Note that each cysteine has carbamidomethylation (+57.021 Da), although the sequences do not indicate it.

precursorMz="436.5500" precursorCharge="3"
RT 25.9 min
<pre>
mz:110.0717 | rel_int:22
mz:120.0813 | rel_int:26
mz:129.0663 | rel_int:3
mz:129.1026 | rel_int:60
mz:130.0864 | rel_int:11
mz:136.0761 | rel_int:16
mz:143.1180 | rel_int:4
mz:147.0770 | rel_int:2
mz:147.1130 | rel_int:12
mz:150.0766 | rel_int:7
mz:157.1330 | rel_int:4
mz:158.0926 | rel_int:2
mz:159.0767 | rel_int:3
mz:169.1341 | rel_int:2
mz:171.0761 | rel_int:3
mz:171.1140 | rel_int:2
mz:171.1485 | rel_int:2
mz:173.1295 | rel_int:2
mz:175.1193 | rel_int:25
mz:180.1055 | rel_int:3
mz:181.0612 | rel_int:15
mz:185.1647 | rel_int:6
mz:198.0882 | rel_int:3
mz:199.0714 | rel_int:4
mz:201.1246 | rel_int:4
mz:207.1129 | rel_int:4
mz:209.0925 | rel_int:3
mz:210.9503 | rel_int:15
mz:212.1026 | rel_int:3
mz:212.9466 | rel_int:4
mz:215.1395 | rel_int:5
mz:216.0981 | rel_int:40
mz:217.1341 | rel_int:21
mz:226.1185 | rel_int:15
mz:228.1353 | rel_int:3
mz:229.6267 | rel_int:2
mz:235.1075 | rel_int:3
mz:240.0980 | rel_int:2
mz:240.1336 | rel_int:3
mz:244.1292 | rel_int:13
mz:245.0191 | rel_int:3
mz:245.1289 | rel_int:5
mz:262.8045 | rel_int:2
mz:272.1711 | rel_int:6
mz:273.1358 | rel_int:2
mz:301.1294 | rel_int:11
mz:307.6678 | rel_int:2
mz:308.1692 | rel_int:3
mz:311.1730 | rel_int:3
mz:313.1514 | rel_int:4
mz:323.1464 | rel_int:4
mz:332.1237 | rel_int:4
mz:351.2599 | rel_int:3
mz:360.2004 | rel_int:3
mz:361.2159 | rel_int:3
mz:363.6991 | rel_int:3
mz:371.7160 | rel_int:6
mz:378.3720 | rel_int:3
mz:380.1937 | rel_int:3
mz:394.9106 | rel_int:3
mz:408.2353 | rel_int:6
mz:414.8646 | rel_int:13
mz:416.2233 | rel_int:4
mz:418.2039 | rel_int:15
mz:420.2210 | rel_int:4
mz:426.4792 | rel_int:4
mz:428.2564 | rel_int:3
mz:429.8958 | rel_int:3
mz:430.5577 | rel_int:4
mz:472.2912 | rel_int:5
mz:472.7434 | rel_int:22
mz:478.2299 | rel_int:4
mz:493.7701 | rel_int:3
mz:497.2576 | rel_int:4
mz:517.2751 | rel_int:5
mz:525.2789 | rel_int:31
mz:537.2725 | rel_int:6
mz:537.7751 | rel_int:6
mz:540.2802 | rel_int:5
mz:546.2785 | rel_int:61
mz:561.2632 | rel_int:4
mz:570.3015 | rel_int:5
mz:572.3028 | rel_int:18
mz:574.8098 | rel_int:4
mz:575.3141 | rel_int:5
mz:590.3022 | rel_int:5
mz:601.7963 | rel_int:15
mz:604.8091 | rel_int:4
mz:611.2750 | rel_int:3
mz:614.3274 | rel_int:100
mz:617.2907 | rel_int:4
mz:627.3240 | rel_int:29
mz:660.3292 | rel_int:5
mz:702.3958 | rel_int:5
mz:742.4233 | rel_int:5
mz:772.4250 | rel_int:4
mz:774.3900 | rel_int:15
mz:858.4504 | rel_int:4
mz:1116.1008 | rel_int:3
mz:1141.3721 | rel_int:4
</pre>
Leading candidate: SQFSDKPVQDR picked at isotope +1
Conf.: 90%
Elemental formula: C55H87N17O20 | Monoisotopic mass: 1305.6313 Da | Backbone bonds with an ion: 7 of 10 | Taxon: Homo sapiens
Assigned peaks: immonium F (120.0813), y1-17 (158.0926), y1 (175.1193), b2-18 (198.0882), b2-17 (199.0714), b2 (216.0981), y5(2+) (307.6678), y5(2+) 13C (308.1692), y6(2+) (371.7160), y3 (418.2039), y7-18(2+) (420.2210), y8(2+) (472.7434), int FSDK (478.2299), y4 (517.2751), y9-18(2+) (537.2725), y9-18(2+) 13C (537.7751), y9(2+) (546.2785), y10-17(2+) (601.7963), y5 (614.3274), y6 (742.4233)

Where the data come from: The biological material was derived from Homo sapiens. Proteins were proteolysed with trypsin. The experiment used HCD for fragmentation.